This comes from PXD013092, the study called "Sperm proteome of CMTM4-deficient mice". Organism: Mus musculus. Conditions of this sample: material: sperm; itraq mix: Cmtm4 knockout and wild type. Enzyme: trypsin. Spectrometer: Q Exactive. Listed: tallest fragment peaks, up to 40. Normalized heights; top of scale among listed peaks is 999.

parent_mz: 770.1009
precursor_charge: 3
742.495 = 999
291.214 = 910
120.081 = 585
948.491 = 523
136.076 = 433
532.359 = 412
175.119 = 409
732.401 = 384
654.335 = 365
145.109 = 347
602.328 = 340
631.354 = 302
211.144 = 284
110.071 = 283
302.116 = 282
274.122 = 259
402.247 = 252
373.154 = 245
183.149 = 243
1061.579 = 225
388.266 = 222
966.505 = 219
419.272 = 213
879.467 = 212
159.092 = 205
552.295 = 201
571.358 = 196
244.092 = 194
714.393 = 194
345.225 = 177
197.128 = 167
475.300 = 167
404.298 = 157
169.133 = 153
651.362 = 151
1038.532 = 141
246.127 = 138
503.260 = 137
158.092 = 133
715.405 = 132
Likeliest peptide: [iTRAQ4plex]-TLTGNTFSLVDC[Carbamidomethyl]IPLLQK[iTRAQ4plex] [good]
PTMs: an iTRAQ 4-plex tag on the N-terminus, carbamidomethylation on C12 and an iTRAQ 4-plex tag on K18
Formula: C98[13C]6H174N24[15N]2O30S
Calculated mass: 2307.2752 Da
Bond coverage: 8 of 17
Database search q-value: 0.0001
Protein match: Huntingtin (Htt, P42859)
Observed mass: 2307.281 Da
Order not fixed by the main ion series: T1-N5, L9-I13, P14-L15
Assignments: 120.081 is F immonium, 145.109 is tag ion, 183.149 is internal IP-CO, 211.144 is internal IP, 246.127 is internal C[Carbamidomethyl]I-CO, 274.122 is internal C[Carbamidomethyl]I, 291.214 is y1, 402.247 is y2-NH3, 419.272 is y2, 532.359 is y3, 631.354 is b5, 714.393 is b6-H2O, 715.405 is y11++, 732.401 is b6, 742.495 is y5, 879.467 is b7, 948.491 is b8-H2O, 966.505 is b8, 1061.579 is b9-H2O